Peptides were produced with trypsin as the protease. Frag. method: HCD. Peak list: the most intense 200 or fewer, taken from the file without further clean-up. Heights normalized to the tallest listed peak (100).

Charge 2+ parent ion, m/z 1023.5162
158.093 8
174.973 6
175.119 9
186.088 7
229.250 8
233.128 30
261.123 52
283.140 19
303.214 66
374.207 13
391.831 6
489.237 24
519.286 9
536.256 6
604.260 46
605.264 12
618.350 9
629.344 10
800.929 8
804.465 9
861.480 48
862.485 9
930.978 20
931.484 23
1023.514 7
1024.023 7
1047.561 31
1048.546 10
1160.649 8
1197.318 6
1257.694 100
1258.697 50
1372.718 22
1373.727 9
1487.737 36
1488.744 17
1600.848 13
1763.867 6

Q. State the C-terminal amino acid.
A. It is arginine (R).

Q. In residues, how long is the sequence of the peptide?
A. It contains 18 residues.

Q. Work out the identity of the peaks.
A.
175.119,y1 +R
303.214,y2 +K
519.286,y4 +TD
618.350,y5 +V
804.465,y7 +SV
861.480,y8 +G
1047.561,y9 +W
1160.649,y10 +L
1257.694,y11 +P
629.344,y11++
1372.718,y12 +D
1487.737,y13 +D
1600.848,y14 +I
800.929,y14++
1763.867,y15 +Y
930.978,y16++ +P
186.088,b2 +NA
283.140,b3 +P
158.093,a2
1023.514,p++
233.128,int(PY-CO)
261.123,int(PY)
374.207,int(PYI)
489.237,int(PYID)
604.260,int(PYIDD)
605.264,int(PYIDD) M+1
862.485,y8 M+1
931.484,y16++ M+1
1024.023,p++ M+1
1258.697,y11 M+1
1373.727,y12 M+1
1488.744,y13 M+1

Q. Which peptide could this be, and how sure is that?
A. NAPYIDDPLWGSVVTDKR, secure

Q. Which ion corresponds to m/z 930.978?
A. m/z 930.978 is due to y16++, that is, the last 16 residues (PYIDDPLWGSVVTDKR), charge 2+.

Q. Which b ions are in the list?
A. b2 and b3.

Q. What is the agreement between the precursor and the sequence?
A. The m/z should be 1023.5182 in theory, so the error is -1.9 ppm.